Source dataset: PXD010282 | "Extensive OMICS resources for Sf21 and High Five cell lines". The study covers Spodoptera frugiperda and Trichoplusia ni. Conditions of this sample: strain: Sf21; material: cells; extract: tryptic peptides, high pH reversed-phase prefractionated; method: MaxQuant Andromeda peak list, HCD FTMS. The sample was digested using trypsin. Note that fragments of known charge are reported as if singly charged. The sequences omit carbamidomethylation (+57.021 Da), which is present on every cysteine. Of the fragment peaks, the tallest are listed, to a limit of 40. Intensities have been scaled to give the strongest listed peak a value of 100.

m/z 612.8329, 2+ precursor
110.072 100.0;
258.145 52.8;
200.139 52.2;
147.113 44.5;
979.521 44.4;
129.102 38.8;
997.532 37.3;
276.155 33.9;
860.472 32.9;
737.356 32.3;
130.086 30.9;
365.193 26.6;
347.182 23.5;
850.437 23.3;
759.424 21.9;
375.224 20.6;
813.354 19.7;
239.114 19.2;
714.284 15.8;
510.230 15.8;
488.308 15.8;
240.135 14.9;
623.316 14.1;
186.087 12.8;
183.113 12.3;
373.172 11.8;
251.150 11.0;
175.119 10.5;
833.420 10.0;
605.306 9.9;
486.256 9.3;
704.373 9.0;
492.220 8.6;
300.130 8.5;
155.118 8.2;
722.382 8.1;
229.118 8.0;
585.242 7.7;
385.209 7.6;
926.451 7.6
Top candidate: NLHTGVDIVEK
Match confidence: secure, 99%
PTMs: none
Molecular formula: C53H89N15O18
Precursor mass error: +0.2 ppm
Backbone bonds with an ion: 7 of 10
Measured neutral mass: 1223.651 Da
Stretches of unproven order: N1-L2, G5-D7
Explained peaks: 147.113 = y1 +K, 276.155 = y2 +E, 375.224 = y3 +V, 488.308 = y4 +I, 759.424 = y7 +GVD, 860.472 = y8 +T, 997.532 = y9 +H, 365.193 = b3 +NLH, 737.356 = b7, 850.437 = b8 +I, 129.102 = y1-H2O, 130.086 = y1-NH3, 258.145 = y2-H2O, 979.521 = y9-H2O, 347.182 = b3-H2O, 605.306 = b6-NH3, 833.420 = b8-NH3, 200.139 = a2, 229.118 = internal DI, 239.114 = internal HT, 251.150 = internal LH, 373.172 = internal TGVD, 385.209 = internal GVDI, 110.072 = H immonium